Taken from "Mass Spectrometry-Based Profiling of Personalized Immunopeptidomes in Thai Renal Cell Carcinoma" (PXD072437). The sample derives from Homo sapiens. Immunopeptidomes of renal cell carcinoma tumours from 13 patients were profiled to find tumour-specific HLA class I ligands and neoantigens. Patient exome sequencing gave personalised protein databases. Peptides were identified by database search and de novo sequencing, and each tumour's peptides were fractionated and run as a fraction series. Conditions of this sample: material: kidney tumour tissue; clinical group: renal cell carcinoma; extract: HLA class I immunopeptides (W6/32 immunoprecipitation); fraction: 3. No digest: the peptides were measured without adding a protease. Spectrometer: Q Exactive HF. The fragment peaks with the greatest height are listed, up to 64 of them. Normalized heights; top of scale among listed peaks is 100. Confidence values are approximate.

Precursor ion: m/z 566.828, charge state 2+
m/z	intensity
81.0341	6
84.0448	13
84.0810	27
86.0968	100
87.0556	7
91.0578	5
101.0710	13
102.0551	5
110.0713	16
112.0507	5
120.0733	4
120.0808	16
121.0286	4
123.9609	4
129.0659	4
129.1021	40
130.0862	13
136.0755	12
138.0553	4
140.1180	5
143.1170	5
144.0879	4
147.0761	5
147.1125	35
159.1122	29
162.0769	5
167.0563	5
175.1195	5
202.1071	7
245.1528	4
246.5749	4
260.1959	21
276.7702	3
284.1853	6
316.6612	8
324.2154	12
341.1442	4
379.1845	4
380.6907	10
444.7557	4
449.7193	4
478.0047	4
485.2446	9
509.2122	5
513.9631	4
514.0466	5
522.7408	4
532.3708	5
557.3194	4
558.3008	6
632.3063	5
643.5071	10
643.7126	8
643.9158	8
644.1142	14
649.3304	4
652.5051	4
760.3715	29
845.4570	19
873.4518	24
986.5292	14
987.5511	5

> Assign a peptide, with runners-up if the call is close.
RQAEFQILK
Confidence: 95%

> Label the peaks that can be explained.
86.0968 → L/I immonium
129.1021 → y(1)-H2O
147.1125 → y(1)
760.3715 → b(6)
84.0810 → K-NH3 immonium
873.4518 → b(7)
260.1959 → y(2)
845.4570 → a(7)
120.0808 → F immonium
986.5292 → b(8)
84.0448 → E-H2O immonium
101.0710 → Q immonium
130.0862 → y(1)-NH3
380.6907 → b(6)^2
485.2446 → b(4)
316.6612 → b(5)^2
632.3063 → b(5)
102.0551 → E immonium

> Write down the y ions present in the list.
y1 and y2.

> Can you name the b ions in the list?
b4, b5, b6, b7 and b8.

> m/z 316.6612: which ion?
Assignment for m/z 316.6612: b(5)^2, i.e. the first 5 residues (RQAEF), charge 2+.

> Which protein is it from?
MORC family CW-type zinc finger protein 4 (MORC4, Q8TE76), residues 835 to 843.